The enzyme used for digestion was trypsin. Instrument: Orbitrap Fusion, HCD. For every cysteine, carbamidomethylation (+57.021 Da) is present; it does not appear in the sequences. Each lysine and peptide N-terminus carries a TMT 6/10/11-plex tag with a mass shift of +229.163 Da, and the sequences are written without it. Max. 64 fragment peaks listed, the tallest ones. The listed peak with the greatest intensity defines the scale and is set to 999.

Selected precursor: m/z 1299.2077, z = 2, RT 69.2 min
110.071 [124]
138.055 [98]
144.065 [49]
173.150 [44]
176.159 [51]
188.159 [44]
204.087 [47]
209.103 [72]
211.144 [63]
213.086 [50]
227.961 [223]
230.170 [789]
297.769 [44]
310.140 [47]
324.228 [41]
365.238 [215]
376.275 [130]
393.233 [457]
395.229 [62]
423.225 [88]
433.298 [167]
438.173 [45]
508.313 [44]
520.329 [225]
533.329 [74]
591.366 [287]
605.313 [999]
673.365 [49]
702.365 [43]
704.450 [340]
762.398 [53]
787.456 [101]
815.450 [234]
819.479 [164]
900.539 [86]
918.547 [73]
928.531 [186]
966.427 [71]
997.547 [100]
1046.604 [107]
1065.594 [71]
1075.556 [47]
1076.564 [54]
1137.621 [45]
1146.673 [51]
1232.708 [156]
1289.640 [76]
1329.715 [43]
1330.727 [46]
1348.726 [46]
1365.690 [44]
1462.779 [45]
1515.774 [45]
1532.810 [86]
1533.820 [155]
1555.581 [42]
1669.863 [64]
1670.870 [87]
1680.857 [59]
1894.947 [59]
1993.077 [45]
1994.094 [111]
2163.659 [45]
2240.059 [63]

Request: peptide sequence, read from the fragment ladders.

Precursor m/z 1299.2077 at 2+ works out to 2596.401 Da neutral mass.

The y series goes from the C-terminus, and its starting value is water plus a proton (19.018):
y1 376.275: +357.257 = K(+229.16)
y2 433.298: +57.023 = G
y3 520.329: +87.031 = S
y4 591.366: +71.037 = A
y5 704.450: +113.084 = L/I
y6 819.479: +115.029 = D
y7 918.547: +99.068 = V
y8 1046.604: +128.057 = Q
y10 1232.708: +186.104 = a gap that fits S + V (order open)
y 1532.810: +300.102 = a gap (residues unknown)
y 1669.863: +137.053 = H
y 1993.077: +323.214 = a gap (residues unknown)
Remaining mass between the last y ion and MH+: 604.33 = a gap (residues unknown)

Series: b; read from: N-terminus; start: a proton (1.007):
b1 393.233: +392.226 = Y with the terminal +229.16
b3 605.313: +212.080 = a gap that fits D + P (order open)
b4 702.365: +97.052 = P
b5 815.450: +113.085 = L/I
b6 928.531: +113.081 = L/I
b7 1065.594: +137.063 = H
b 1365.690: +300.096 = a gap (residues unknown)

That gives Y[212.080]PLLH[300.096][186.104]QVDLASGK; these steps do not settle the rest. Leu and Ile weigh the same, so both are written L.

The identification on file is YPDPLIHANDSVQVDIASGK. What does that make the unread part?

Gap 212.080 -> PD (212.080)
Gap 300.096 -> AND (300.107)
Gap 186.104 -> SV (186.100)
Peptide mass: 2596.390 Da (calculated).

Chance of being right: 0.99
Peak annotations: b3 = 605.313 | intact tag = 230.170 | b1 = 393.233 | y5 = 704.450 | y4 = 591.366 | b5 = 815.450 | y3 = 520.329 | a1 = 365.238 | b6 = 928.531 | y2 = 433.298 | y6 = 819.479 | y10 = 1232.708 | y13 isotope = 1533.820 | y1 = 376.275 | immonium H = 110.071 | y8 = 1046.604 | a5 = 787.456 | int PDPL = 423.225 | y14 isotope = 1670.870 | y13 = 1532.810 | y7-18 = 900.539 | y7 = 918.547 | int HA = 209.103 | b7 = 1065.594 | y14 = 1669.863 | int PL = 211.144 | int PD = 213.086 | int PDPLIH = 673.365 | int PDP = 310.140 | y11-18 isotope = 1330.727 | y13-17 = 1515.774 | y17 = 1993.077 | int HAND = 438.173 | b10 = 1365.690 | y11-18 = 1329.715 | b4 = 702.365 | int PLI = 324.228